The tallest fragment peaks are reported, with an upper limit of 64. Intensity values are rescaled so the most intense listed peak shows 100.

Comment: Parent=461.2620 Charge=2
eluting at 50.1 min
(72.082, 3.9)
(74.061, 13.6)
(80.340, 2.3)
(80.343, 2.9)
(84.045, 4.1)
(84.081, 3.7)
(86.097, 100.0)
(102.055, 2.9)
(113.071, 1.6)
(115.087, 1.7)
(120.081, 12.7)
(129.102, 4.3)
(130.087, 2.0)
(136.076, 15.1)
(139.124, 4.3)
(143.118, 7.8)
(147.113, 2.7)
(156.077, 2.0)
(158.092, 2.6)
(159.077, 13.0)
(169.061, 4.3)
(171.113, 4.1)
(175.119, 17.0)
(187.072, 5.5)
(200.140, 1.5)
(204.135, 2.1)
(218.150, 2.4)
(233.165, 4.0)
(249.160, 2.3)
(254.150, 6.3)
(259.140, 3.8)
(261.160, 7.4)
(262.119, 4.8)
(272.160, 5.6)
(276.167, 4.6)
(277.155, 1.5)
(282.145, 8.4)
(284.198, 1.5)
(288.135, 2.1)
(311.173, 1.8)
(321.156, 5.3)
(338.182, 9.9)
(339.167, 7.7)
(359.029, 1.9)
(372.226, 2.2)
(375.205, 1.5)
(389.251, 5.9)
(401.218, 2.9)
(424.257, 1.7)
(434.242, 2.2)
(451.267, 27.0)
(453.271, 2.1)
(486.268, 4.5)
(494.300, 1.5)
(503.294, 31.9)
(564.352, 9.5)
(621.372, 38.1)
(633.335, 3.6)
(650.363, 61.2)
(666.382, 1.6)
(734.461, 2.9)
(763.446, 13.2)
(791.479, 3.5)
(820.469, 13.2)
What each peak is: L/I immonium 86.097 | y5 650.363 | y4 503.294 | y1 175.119 | a1 74.061 | y7 820.469 | y6 763.446 | b2 159.077 | F immonium 120.081 | internal GL-CO 143.118 | internal LF 261.160 | b3-H2O 254.150 | y3 389.251 | b3 272.160 | internal FN 262.119 | y2 276.167 | y4-NH3 486.268 | internal GL 171.113 | internal LF-CO 233.165 | y2-NH3 259.140 | y5-NH3 633.335 | b4-H2O 401.218 | y1-NH3 158.092 | y3-NH3 372.226 | internal LFN 375.205
Match: TGLFNLTR (confidence 0.99)
Elemental formula: C41H68N12O12
Mass error: +1.6 ppm
Explained intensity: 63%
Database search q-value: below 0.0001
Observed mass: 920.509 Da
Order not shown by the fragments: none
Apparently also in the isolation window: EGLGLLYR [z=2] - b2 187.072 | y2 338.182 | y3 451.267 | y4 564.352 | y5 621.372 | y6 734.461 | y7 791.479

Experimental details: The protease used was trypsin. Spectra were acquired on Q Exactive.